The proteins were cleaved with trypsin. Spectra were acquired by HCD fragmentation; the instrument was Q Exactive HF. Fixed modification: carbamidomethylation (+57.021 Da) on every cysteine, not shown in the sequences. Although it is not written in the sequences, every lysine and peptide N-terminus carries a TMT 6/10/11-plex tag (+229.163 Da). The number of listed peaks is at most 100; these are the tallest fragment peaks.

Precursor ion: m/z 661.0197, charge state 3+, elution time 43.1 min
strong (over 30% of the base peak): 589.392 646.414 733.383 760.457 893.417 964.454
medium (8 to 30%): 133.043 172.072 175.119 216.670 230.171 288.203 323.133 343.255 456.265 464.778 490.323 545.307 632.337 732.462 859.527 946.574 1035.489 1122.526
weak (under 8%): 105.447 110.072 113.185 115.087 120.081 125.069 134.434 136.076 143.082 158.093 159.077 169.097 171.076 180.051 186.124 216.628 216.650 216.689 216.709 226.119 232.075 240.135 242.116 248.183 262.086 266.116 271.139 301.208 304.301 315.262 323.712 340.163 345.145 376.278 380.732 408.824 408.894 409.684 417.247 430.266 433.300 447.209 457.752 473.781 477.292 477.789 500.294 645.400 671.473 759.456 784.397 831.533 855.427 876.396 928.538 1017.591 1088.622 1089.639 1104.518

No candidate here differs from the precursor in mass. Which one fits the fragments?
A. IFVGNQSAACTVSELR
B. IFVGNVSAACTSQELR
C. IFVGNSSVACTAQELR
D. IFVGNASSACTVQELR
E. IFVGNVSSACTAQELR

Answer: B (IFVGNVSAACTSQELR). Count of matched b and y ions: 8 for A, 19 for B, 9 for C, 9 for D and 13 for E.

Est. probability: 0.99
Assignments: 175.119: y1+, 288.203: y2+, 417.247: y3+, 545.307: y4+, 632.337: y5+, 733.383: y6+, 893.417: y7+, 447.209: y7++, 964.454: y8+, 1035.489: y9+, 1122.526: y10+, 343.255: b1+, 490.323: b2+, 589.392: b3+, 646.414: b4+, 760.457: b5+, 859.527: b6+, 1017.591: b8+, 1088.622: b9+, 158.093: y1-NH3+, 876.396: y7-NH3+, 1104.518: y10-H2O+, 928.538: b7-H2O+, 315.262: a1+, 732.462: a5+, 831.533: a6+, 115.087: AA-CO internal, 143.082: AA internal, 159.077: SA internal, 172.072: GN internal, 232.075: AC internal, 262.086: CT internal, 271.139: VGN internal, 120.081: imm(F), 133.043: imm(C(cam)), 230.171: tag ion